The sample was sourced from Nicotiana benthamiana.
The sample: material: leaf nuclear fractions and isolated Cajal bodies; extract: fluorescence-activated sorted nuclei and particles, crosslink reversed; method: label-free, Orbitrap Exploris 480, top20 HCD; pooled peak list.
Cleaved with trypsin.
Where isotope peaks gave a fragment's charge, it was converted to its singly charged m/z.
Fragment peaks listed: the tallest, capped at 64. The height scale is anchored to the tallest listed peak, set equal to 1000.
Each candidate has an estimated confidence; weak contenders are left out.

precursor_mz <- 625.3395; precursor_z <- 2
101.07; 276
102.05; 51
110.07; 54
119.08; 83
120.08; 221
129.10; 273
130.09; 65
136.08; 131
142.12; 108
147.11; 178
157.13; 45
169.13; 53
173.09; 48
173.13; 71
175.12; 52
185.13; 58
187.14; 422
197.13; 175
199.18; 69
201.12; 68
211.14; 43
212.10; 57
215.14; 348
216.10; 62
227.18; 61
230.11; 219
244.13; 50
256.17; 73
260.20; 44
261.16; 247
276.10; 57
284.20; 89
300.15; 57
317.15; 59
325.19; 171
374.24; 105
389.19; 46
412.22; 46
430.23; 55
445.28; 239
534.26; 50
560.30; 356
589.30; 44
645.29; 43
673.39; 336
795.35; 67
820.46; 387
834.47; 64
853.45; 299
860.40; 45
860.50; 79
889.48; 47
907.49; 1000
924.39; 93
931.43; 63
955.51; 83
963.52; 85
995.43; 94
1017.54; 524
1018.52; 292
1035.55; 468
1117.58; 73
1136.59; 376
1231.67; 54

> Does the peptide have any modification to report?
No reportable modification.

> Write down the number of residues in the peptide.
11 residues long.

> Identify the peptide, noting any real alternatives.
ITQSFLDALNK
Estimated confidence: 0.90

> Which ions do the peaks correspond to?
* 147.11 = y1
* 261.16 = y2
* 374.24 = y3
* 445.28 = y4
* 560.30 = y5
* 673.39 = y6
* 820.46 = y7
* 907.49 = y8
* 1035.55 = y9
* 1136.59 = y10
* 215.14 = b2
* 430.23 = b4
* 129.10 = y1-H2O
* 130.09 = y1-NH3
* 244.13 = y2-NH3
* 889.48 = y8-H2O
* 1017.54 = y9-H2O
* 1018.52 = y9-NH3
* 197.13 = b2-H2O
* 325.19 = b3-H2O
* 412.22 = b4-H2O
* 187.14 = a2
* 157.13 = internal AL-CO
* 185.13 = internal AL
* 212.10 = internal TQ-H2O
* 216.10 = internal QS
* 230.11 = internal TQ
* 300.15 = internal LDA
* 317.15 = internal TQS
* 101.07 = Imm-Q
* 120.08 = Imm-F